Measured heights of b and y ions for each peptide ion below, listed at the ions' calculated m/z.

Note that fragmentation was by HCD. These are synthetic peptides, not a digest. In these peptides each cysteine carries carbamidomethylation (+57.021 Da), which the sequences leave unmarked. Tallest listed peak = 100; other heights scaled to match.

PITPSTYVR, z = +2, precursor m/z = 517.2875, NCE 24
<peak mz="175.119" i="2"/> (y1)
<peak mz="211.144" i="52"/> (b2)
<peak mz="274.187" i="1"/> (y2)
<peak mz="312.192" i="57"/> (b3)
<peak mz="361.695" i="5"/> (y6^2)
<peak mz="412.219" i="19"/> (y7^2)
<peak mz="437.251" i="1"/> (y3)
<peak mz="468.761" i="1"/> (y8^2)
<peak mz="496.277" i="1"/> (b5)
<peak mz="538.298" i="1"/> (y4)
<peak mz="625.330" i="3"/> (y5)
<peak mz="722.383" i="96"/> (y6)
<peak mz="823.431" i="100"/> (y7)
<peak mz="859.456" i="1"/> (b8)
<peak mz="936.515" i="10"/> (y8)

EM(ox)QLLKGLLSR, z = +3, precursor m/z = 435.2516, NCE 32
<peak mz="175.119" i="13"/> (y1)
<peak mz="188.121" i="3"/> (y3^2)
<peak mz="244.663" i="1"/> (y4^2)
<peak mz="262.151" i="22"/> (y2)
<peak mz="277.085" i="3"/> (b2)
<peak mz="337.221" i="33"/> (y6^2)
<peak mz="375.235" i="51"/> (y3)
<peak mz="393.763" i="13"/> (y7^2)
<peak mz="405.144" i="4"/> (b3)
<peak mz="450.305" i="10"/> (y8^2)
<peak mz="488.319" i="13"/> (y4)
<peak mz="514.335" i="9"/> (y9^2)
<peak mz="518.228" i="2"/> (b4)
<peak mz="545.341" i="100"/> (y5)
<peak mz="587.852" i="4"/> (y10^2)
<peak mz="631.312" i="1"/> (b5)
<peak mz="673.436" i="26"/> (y6)
<peak mz="786.520" i="13"/> (y7)
<peak mz="899.604" i="2"/> (y8)
<peak mz="929.512" i="1"/> (b8)

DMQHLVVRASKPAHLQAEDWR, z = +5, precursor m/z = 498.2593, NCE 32
<peak mz="175.119" i="16"/> (y1)
<peak mz="238.616" i="2"/> (y3^2)
<peak mz="247.075" i="4"/> (b2)
<peak mz="361.198" i="100"/> (y2)
<peak mz="476.225" i="29"/> (y3)
<peak mz="512.192" i="3"/> (b4)
<peak mz="524.281" i="10"/> (b14^3)
<peak mz="527.757" i="3"/> (y8^2)
<peak mz="561.975" i="11"/> (b15^3)
<peak mz="569.295" i="2"/> (b10^2)
<peak mz="588.648" i="4"/> (y15^3)
<peak mz="604.661" i="7"/> (b16^3)
<peak mz="605.268" i="7"/> (y4)
<peak mz="621.671" i="9"/> (y16^3)
<peak mz="628.340" i="10"/> (b17^3)
<peak mz="633.343" i="8"/> (b11^2)
<peak mz="659.366" i="8"/> (y17^3)
<peak mz="676.305" i="18"/> (y5)
<peak mz="705.052" i="2"/> (y18^3)
<peak mz="724.345" i="2"/> (b6)
<peak mz="804.363" i="8"/> (y6)
<peak mz="917.448" i="4"/> (y7)

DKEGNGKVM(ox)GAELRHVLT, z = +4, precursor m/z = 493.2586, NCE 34
<peak mz="120.066" i="51"/> (y1)
<peak mz="233.150" i="19"/> (y2)
<peak mz="244.129" i="27"/> (b2)
<peak mz="369.735" i="5"/> (y6^2)
<peak mz="373.172" i="20"/> (b3)
<peak mz="414.714" i="4"/> (b8^2)
<peak mz="430.193" i="2"/> (b4)
<peak mz="476.266" i="1"/> (y13^3)
<peak mz="488.232" i="2"/> (b9^2)
<peak mz="498.285" i="2"/> (y9^2)
<peak mz="501.252" i="20"/> (b14^3)
<peak mz="516.743" i="3"/> (b10^2)
<peak mz="533.287" i="4"/> (y15^3)
<peak mz="544.236" i="2"/> (b5)
<peak mz="546.939" i="100"/> (b15^3)
<peak mz="552.261" i="2"/> (b11^2)
<peak mz="571.803" i="3"/> (y10^2)
<peak mz="579.962" i="34"/> (b16^3)
<peak mz="616.782" i="4"/> (b12^2)
<peak mz="617.656" i="4"/> (b17^3)
<peak mz="621.337" i="4"/> (y11^2)
<peak mz="625.378" i="3"/> (y5)
<peak mz="729.353" i="6"/> (b7)
<peak mz="751.375" i="18"/> (b14^2)
<peak mz="819.904" i="40"/> (b15^2)
<peak mz="828.421" i="3"/> (b8)
<peak mz="867.505" i="2"/> (y7)
<peak mz="869.439" i="3"/> (b16^2)
<peak mz="995.563" i="3"/> (y9)

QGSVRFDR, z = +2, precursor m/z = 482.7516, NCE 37
<peak mz="175.119" i="100"/> (y1)
<peak mz="186.087" i="7"/> (b2)
<peak mz="273.119" i="10"/> (b3)
<peak mz="290.146" i="5"/> (y2)
<peak mz="338.182" i="8"/> (b6^2)
<peak mz="418.722" i="6"/> (y7^2)
<peak mz="437.214" i="32"/> (y3)
<peak mz="675.357" i="13"/> (b6)
<peak mz="790.384" i="27"/> (b7)

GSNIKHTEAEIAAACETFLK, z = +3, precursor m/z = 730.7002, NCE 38
<peak mz="145.061" i="12"/> (b2)
<peak mz="147.113" i="87"/> (y1)
<peak mz="259.104" i="27"/> (b3)
<peak mz="260.197" i="100"/> (y2)
<peak mz="319.174" i="6"/> (b6^2)
<peak mz="372.188" i="31"/> (b4)
<peak mz="407.265" i="29"/> (y3)
<peak mz="434.220" i="37"/> (b8^2)
<peak mz="434.715" i="8"/> (y7^2)
<peak mz="469.738" i="43"/> (b9^2)
<peak mz="470.234" i="27"/> (y8^2)
<peak mz="508.313" i="53"/> (y4)
<peak mz="534.259" i="71"/> (b10^2)
<peak mz="637.342" i="56"/> (b6)
<peak mz="637.356" i="56"/> (y5)
<peak mz="738.389" i="20"/> (b7)
<peak mz="797.386" i="60"/> (y6)
<peak mz="867.432" i="11"/> (b8)
<peak mz="868.423" i="65"/> (y7)
<peak mz="938.469" i="27"/> (b9)
<peak mz="939.460" i="71"/> (y8)
<peak mz="1010.498" i="46"/> (y9)
<peak mz="1067.512" i="39"/> (b10)

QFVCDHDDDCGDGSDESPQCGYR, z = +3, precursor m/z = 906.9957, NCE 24
<peak mz="175.119" i="17"/> (y1)
<peak mz="276.134" i="18"/> (b2)
<peak mz="338.182" i="9"/> (y2)
<peak mz="375.203" i="7"/> (b3)
<peak mz="390.677" i="56"/> (y6^2)
<peak mz="395.204" i="10"/> (y3)
<peak mz="434.193" i="12"/> (y7^2)
<peak mz="555.234" i="17"/> (y4)
<peak mz="556.227" i="8"/> (y9^2)
<peak mz="732.743" i="9"/> (b12^2)
<peak mz="780.346" i="100"/> (y6)
<peak mz="794.294" i="10"/> (y14^2)
<peak mz="804.770" i="13"/> (b14^2)
<peak mz="862.283" i="13"/> (b15^2)
<peak mz="867.378" i="54"/> (y7)
<peak mz="926.805" i="11"/> (b16^2)
<peak mz="970.321" i="14"/> (b17^2)
<peak mz="996.420" i="20"/> (y8)
<peak mz="1035.363" i="10"/> (y18^2)
<peak mz="1111.447" i="23"/> (y9)
<peak mz="1172.892" i="25"/> (y20^2)
<peak mz="1198.479" i="11"/> (y10)
<peak mz="1222.426" i="36"/> (y21^2)
<peak mz="1255.501" i="9"/> (y11)
<peak mz="1464.479" i="10"/> (b12)